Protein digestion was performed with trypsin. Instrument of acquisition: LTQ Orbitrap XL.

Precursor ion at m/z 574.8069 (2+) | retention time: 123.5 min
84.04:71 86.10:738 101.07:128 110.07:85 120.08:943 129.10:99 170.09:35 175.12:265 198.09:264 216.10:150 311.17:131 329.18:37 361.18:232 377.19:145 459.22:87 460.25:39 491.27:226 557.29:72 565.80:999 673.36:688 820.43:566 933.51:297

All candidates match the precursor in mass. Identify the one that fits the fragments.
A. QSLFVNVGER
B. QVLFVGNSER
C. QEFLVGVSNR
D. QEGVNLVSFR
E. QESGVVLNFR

Option A: QSLFVNVGER.

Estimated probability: 99%
What each peak is: 84.04 is Imm-E-H2O, 86.10 is Imm-L/I, 101.07 is a1, 120.08 is Imm-F, 175.12 is y1, 198.09 is b2-H2O, 216.10 is b2, 311.17 is b3-H2O, 329.18 is b3, 361.18 is y3, 459.22 is b4-NH3, 460.25 is y4, 565.80 is parent-H2O 2+, 673.36 is y6, 820.43 is y7, 933.51 is y8